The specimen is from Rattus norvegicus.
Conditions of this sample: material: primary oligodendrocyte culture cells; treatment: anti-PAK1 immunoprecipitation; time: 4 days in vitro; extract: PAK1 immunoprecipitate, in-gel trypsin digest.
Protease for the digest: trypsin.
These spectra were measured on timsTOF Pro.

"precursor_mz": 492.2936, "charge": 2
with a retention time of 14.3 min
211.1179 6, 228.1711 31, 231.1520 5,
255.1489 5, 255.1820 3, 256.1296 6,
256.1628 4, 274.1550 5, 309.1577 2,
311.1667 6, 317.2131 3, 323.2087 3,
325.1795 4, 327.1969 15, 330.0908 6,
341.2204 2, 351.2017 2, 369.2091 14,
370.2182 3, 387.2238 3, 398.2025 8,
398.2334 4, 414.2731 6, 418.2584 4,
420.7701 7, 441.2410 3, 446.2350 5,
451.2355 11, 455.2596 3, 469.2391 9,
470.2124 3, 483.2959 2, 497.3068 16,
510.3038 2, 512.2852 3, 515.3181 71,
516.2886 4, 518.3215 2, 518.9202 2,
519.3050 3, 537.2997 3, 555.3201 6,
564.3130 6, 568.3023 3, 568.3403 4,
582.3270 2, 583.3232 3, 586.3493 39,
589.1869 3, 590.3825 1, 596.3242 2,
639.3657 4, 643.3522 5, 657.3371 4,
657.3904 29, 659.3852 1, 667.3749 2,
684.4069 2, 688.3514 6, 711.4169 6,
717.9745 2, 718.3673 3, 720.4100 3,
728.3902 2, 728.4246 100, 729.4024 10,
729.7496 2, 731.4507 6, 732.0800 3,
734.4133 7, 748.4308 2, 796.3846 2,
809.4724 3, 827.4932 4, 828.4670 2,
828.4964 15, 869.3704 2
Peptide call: K[Formyl]VAAAPGTLK, 90%
Bond coverage: 6 of 9
Measured neutral mass: 982.573 Da
Residues whose order the peaks leave open: G7-K10
Ions assigned: 228.1711 -> a2, 256.1628 -> b2, 311.1667 -> internal AAAP, 327.1969 -> b3, 369.2091 -> internal PGTL, 398.2334 -> b4, 418.2584 -> y4, 483.2959 -> precursor-H2O++, 497.3068 -> y5-H2O, 515.3181 -> y5, 568.3403 -> y6-H2O, 586.3493 -> y6, 639.3657 -> y7-H2O, 657.3904 -> y7, 711.4169 -> y8-NH3, 728.4246 -> y8, 809.4724 -> y9-H2O, 827.4932 -> y9